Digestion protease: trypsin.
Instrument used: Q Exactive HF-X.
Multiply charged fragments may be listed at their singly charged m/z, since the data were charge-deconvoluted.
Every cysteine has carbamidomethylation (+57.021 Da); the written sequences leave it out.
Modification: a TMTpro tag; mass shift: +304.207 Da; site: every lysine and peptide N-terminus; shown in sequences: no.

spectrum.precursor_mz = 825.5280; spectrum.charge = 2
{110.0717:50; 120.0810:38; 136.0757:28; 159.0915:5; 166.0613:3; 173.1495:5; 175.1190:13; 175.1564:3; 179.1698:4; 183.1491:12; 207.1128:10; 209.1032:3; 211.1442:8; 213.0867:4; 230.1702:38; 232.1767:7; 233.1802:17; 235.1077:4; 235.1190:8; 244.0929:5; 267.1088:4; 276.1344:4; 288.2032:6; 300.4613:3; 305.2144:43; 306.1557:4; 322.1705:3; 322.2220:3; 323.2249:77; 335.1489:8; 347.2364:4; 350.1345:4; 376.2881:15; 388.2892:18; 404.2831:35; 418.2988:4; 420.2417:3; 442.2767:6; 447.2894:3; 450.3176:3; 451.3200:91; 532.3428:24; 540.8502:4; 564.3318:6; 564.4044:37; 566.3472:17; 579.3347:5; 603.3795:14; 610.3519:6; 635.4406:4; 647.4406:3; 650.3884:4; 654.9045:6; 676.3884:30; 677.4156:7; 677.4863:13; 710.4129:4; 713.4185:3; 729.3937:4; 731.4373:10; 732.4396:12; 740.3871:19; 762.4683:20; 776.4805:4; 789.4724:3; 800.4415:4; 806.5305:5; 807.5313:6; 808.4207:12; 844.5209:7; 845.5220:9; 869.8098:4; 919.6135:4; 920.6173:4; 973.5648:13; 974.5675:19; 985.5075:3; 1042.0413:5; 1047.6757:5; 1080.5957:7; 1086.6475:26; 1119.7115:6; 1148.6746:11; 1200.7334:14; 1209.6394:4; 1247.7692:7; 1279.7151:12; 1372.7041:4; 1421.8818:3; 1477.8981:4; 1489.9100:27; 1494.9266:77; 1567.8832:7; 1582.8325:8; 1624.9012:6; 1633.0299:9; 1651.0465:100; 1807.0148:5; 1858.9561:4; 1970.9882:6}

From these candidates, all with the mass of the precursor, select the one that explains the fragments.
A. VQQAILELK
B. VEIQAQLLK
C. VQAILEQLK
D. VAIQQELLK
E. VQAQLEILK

Answer: E
The number of matched b and y ions is 9 for A, 7 for B, 7 for C, 8 for D and 13 for E.

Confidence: almost certain
Annotated peaks:
451.32 y1
305.21 tag ion
564.40 y2
404.28 b1
1086.65 b7
532.34 b2
376.29 a1
603.38 b3
973.56 b6
677.49 y3
731.44 b4
844.52 b5
1047.68 y6
806.53 y4
920.62 y5 13C
919.61 y5